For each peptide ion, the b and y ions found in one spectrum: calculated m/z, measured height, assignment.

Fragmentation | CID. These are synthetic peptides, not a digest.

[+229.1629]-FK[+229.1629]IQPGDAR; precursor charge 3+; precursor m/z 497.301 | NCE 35
622.874 <1.00> <b7++>
246.156 <0.30> <y2+>
488.323 <0.09> <b4++>
424.294 <0.02> <b3++>
515.257 <0.02> <y5+>
175.119 <0.01> <y1+>
367.752 <0.01> <b2++>
658.392 <0.01> <b8++>

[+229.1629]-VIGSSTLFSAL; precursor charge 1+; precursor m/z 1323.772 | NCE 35
1034.608 <1.00> <b8+>
1121.640 <0.75> <b9+>
887.540 <0.71> <b7+>
1192.677 <0.46> <b10+>
774.456 <0.35> <b6+>
673.408 <0.14> <b5+>
586.376 <0.10> <b4+>
442.323 <0.09> <b2+>
499.344 <0.06> <b3+>
995.541 <0.05> <y10+>
738.403 <0.03> <y7+>

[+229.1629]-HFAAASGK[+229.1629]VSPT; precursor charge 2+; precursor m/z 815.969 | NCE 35
707.914 <1.00> <b10++>
664.398 <0.63> <b9++>
614.864 <0.47> <b8++>
1117.641 <0.26> <y10+>
1264.710 <0.25> <y11+>
514.298 <0.20> <b2+>
585.335 <0.20> <b3+>
656.372 <0.20> <b4+>
367.229 <0.19> <b1+>
1046.604 <0.19> <y9+>
904.530 <0.18> <y7+>
975.567 <0.18> <y8+>
727.409 <0.16> <b5+>
756.440 <0.07> <b11++>
760.477 <0.04> <y5+>
871.462 <0.02> <b7+>
1228.720 <0.02> <b8+>
1327.789 <0.02> <b9+>
1414.821 <0.02> <b10+>

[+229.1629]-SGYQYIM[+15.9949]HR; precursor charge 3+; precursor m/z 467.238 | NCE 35
665.346 <1.00> <b4+>
537.287 <0.80> <b3+>
572.297 <0.70> <y4+>
459.213 <0.62> <y3+>
735.361 <0.62> <y5+>
828.409 <0.43> <b5+>
374.224 <0.29> <b2+>
312.178 <0.25> <y2+>
368.184 <0.23> <y5++>
175.119 <0.12> <y1+>
286.652 <0.12> <y4++>
613.297 <0.12> <b8++>
432.213 <0.11> <y6++>
230.110 <0.07> <y3++>
156.593 <0.04> <y2++>
941.493 <0.04> <b6+>
1088.528 <0.02> <b7+>

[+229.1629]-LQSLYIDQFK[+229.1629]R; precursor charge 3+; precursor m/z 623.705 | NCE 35
404.256 <1.00> <y4++>
1062.603 <0.49> <b7+>
763.930 <0.24> <y10++>
834.492 <0.23> <b5+>
847.998 <0.20> <b10++>
671.429 <0.19> <b4+>
699.901 <0.13> <y9++>
471.313 <0.07> <b2+>
558.345 <0.07> <b3+>
807.504 <0.07> <y4+>
343.254 <0.06> <b1+>
599.843 <0.05> <y7++>
947.576 <0.05> <b6+>
656.385 <0.04> <y8++>
461.769 <0.03> <y5++>
922.531 <0.03> <y5+>
340.226 <0.02> <y3++>
518.311 <0.02> <y6++>
1035.615 <0.02> <y6+>
1198.678 <0.02> <y7+>
532.377 <0.01> <y2+>
679.445 <0.01> <y3+>
1190.662 <0.01> <b8+>

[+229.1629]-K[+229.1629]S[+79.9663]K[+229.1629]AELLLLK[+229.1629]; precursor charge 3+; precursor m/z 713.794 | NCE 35
957.655 <1.00> <y6+>
656.386 <0.83> <b5++>
376.276 <0.69> <y1+>
826.012 <0.46> <b8++>
489.360 <0.45> <y2+>
693.478 <0.44> <y8++>
769.470 <0.38> <b7++>
776.978 <0.37> <y9++>
602.444 <0.36> <y3+>
828.612 <0.29> <y5+>
301.726 <0.27> <y3++>
377.717 <0.26> <b2++>
591.864 <0.26> <b4++>
882.554 <0.25> <b9++>
587.428 <0.14> <b1+>
556.346 <0.11> <b3++>
414.810 <0.10> <y5++>
1028.692 <0.08> <y7+>
514.849 <0.07> <y7++>
358.268 <0.04> <y4++>
754.426 <0.04> <b2+>
715.528 <0.03> <y4+>
1182.721 <0.03> <b4+>
245.184 <0.01> <y2++>

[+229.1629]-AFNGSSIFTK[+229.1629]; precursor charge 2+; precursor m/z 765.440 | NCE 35
624.392 <1.00> <y3+>
968.561 <0.74> <y7+>
1229.673 <0.66> <y9+>
906.488 <0.62> <b7+>
1082.604 <0.61> <y8+>
562.319 <0.59> <b3+>
477.323 <0.58> <y2+>
1053.557 <0.58> <b8+>
793.404 <0.55> <b6+>
824.508 <0.49> <y5+>
376.276 <0.47> <y1+>
448.276 <0.40> <b2+>
301.207 <0.37> <b1+>
737.476 <0.36> <y4+>
619.340 <0.30> <b4+>
706.372 <0.29> <b5+>
911.540 <0.28> <y6+>
1154.604 <0.27> <b9+>
484.784 <0.01> <y7++>

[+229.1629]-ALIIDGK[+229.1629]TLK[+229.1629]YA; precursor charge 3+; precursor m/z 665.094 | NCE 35
619.897 <1.00> <y7++>
755.486 <0.61> <b5+>
847.037 <0.17> <y11++>
635.910 <0.16> <b8++>
790.495 <0.14> <y10++>
527.375 <0.12> <b3+>
733.953 <0.12> <y9++>
414.291 <0.11> <b2+>
301.207 <0.07> <b1+>
585.387 <0.07> <b7++>
610.376 <0.07> <y3+>
640.460 <0.05> <b4+>
677.411 <0.05> <y8++>
824.508 <0.05> <y5+>
723.460 <0.04> <y4+>
692.452 <0.03> <b9++>
591.387 <0.01> <y6++>
812.508 <0.01> <b6+>
1238.787 <0.01> <y7+>

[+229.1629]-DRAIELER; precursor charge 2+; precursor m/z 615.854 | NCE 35
1056.589 <1.00> <b7+>
417.246 <0.90> <y3+>
528.798 <0.87> <b7++>
443.759 <0.85> <y7++>
814.462 <0.77> <b5+>
345.197 <0.54> <b1+>
730.409 <0.49> <y6+>
407.735 <0.23> <b5++>
572.335 <0.23> <b3+>
886.510 <0.23> <y7+>
175.119 <0.21> <y1+>
501.298 <0.21> <b2+>
464.277 <0.13> <b6++>
927.546 <0.13> <b6+>
546.288 <0.10> <y4+>
659.372 <0.10> <y5+>
685.419 <0.10> <b4+>
273.648 <0.08> <y4++>
304.162 <0.05> <y2+>
343.213 <0.05> <b4++>

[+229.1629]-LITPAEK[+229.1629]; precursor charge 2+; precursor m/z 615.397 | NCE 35
673.408 <1.00> <y4+>
774.456 <0.72> <y5+>
557.386 <0.66> <b3+>
343.254 <0.58> <b1+>
456.338 <0.58> <b2+>
887.540 <0.57> <y6+>
376.276 <0.33> <y1+>
854.518 <0.24> <b6+>
505.318 <0.09> <y2+>
576.355 <0.08> <y3+>
725.476 <0.05> <b5+>
337.208 <0.02> <y4++>
387.732 <0.01> <y5++>

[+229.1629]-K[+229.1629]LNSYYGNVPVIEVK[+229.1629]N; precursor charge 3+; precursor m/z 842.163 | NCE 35
749.427 <1.00> <b9++>
1027.635 <0.74> <y7+>
699.893 <0.73> <b8++>
700.512 <0.46> <b2+>
797.953 <0.18> <b10++>
1497.847 <0.12> <b9+>
614.361 <0.11> <b6++>
718.430 <0.09> <y4+>
831.514 <0.08> <y5+>
532.829 <0.07> <b5++>
904.030 <0.07> <b12++>
968.551 <0.07> <b13++>
589.387 <0.06> <y3+>
642.871 <0.06> <b7++>
490.319 <0.05> <y2+>
514.321 <0.05> <y7++>
814.555 <0.05> <b3+>
847.488 <0.04> <b11++>
930.582 <0.04> <y6+>
1018.085 <0.03> <b14++>
1398.778 <0.03> <b8+>
451.297 <0.02> <b4++>
969.530 <0.02> <y15++>
1064.651 <0.02> <b5+>
1126.703 <0.02> <y8+>
1227.714 <0.02> <b6+>
1297.768 <0.02> <y10+>
407.781 <0.01> <b3++>
563.855 <0.01> <y8++>
587.428 <0.01> <b1+>
1240.746 <0.01> <y9+>
1284.735 <0.01> <b7+>

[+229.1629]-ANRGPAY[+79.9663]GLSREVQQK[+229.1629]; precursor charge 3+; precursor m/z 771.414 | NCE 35
871.445 <1.00> <y13++>
731.461 <0.64> <y4+>
842.935 <0.55> <y12++>
725.426 <0.47> <b5+>
860.504 <0.38> <y5+>
376.276 <0.36> <y1+>
571.351 <0.34> <b3+>
632.393 <0.32> <y3+>
968.983 <0.29> <b15++>
628.373 <0.28> <b4+>
791.390 <0.26> <b12++>
508.806 <0.24> <y6++>
726.869 <0.24> <b11++>
1039.492 <0.24> <b7+>
904.954 <0.21> <b14++>
504.334 <0.20> <y2+>
552.322 <0.18> <y7++>
949.496 <0.18> <y14++>
1016.605 <0.17> <y6+>
637.375 <0.15> <y9++>
840.925 <0.15> <b13++>
608.864 <0.12> <y8++>
1006.517 <0.12> <y15++>
415.250 <0.11> <b2+>
794.408 <0.11> <y11++>
648.819 <0.10> <b10++>
758.890 <0.10> <y10++>
301.207 <0.08> <b1+>
1209.598 <0.08> <b9+>
548.761 <0.07> <b8++>
796.463 <0.06> <b6+>
520.250 <0.05> <b7++>
605.303 <0.04> <b9++>
1096.514 <0.03> <b8+>
1103.637 <0.03> <y7+>
363.216 <0.02> <b5++>
1216.721 <0.02> <y8+>
286.179 <0.01> <b3++>
398.735 <0.01> <b6++>
1273.743 <0.01> <y9+>
1296.630 <0.01> <b10+>
1587.809 <0.01> <y11+>